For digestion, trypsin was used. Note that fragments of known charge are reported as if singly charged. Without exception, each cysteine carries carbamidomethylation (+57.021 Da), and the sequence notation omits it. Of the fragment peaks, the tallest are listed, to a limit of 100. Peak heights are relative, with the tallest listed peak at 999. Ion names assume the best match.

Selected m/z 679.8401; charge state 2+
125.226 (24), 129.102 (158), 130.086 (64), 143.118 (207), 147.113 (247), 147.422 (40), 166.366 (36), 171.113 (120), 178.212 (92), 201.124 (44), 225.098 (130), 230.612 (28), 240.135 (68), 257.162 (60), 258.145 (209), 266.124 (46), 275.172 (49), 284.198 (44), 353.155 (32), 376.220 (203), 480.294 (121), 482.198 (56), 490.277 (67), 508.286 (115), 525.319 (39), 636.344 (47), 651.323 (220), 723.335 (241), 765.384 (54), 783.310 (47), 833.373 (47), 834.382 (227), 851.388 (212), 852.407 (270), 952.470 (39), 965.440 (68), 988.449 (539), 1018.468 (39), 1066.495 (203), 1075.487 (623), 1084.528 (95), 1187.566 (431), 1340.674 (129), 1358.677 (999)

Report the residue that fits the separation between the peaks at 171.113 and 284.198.
Peak-to-peak difference 113.085; matches leucine or isoleucine (L/I), residue mass 113.084.

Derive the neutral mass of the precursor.
1357.666 Da = 2 × (m/z − 1.00728).

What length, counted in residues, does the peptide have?
It contains 12 residues.

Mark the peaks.
147.113 y1; 275.172 y2; 376.220 y3; 723.335 y6; 851.388 y7; 988.449 y8; 1075.487 y9; 651.323 y11++; 171.113 b2; 284.198 b3; 508.286 b5; 636.344 b6; 765.384 b7; 852.407 b8; 1084.528 b10; 129.102 y1-H2O; 130.086 y1-NH3; 257.162 y2-H2O; 258.145 y2-NH3; 833.373 y7-H2O; 834.382 y7-NH3; 490.277 b5-H2O; 965.440 b9-H2O; 1066.495 b10-H2O; 143.118 a2; 480.294 a5; 1358.677 precursor; 201.124 int. LS; 225.098 int. SH; 266.124 int. HQ; 353.155 int. SHQ; 482.198 int. SHQE

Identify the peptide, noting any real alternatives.
* GLLSHQESMTQK [almost certain, 99%]

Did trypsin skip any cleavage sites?
Zero.

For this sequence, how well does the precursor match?
Calculation gives m/z 679.8403, hence an error of -0.3 ppm.

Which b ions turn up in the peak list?
b2, b3, b5, b6, b7, b8 and b10.

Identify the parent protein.
Large ribosomal subunit protein uL1 (RpL10A, Q963B6, Spodoptera frugiperda), residues 136 to 147; it is shared, with other genes numbering 3.